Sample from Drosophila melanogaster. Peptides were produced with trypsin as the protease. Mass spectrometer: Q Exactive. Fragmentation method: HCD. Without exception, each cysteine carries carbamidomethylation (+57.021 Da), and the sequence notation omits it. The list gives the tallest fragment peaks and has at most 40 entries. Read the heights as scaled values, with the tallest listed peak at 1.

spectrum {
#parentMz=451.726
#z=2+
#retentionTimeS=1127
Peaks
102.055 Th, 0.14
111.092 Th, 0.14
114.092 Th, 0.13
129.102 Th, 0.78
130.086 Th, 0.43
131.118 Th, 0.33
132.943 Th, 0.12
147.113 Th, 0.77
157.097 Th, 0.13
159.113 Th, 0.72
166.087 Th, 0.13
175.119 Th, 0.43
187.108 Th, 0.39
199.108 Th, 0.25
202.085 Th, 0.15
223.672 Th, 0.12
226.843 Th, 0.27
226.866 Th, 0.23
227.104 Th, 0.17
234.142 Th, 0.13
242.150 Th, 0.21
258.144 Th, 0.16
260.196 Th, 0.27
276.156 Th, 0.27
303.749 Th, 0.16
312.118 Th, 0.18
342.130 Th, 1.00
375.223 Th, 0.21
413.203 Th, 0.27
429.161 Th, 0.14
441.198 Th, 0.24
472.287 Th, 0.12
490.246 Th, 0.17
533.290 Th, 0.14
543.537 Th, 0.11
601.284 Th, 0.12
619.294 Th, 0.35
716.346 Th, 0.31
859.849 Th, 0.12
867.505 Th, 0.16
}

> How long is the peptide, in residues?
Number of residues: 8.

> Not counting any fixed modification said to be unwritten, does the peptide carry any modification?
No, none.

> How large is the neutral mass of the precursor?
Subtract 1.00728 from the m/z and multiply the result by 2: 901.437 Da.

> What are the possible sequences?
VSPEDVEK - 0.99

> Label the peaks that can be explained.
  147.113 y1
  276.156 y2
  375.223 y3
  490.246 y4
  619.294 y5
  716.346 y6
  187.108 b2
  413.203 b4
  129.102 y1-H2O
  130.086 y1-NH3
  258.144 y2-H2O
  601.284 y5-H2O
  159.113 a2
  342.130 int(PED)
  429.161 int(SPED)
  441.198 int(PEDV)
  102.055 immonium E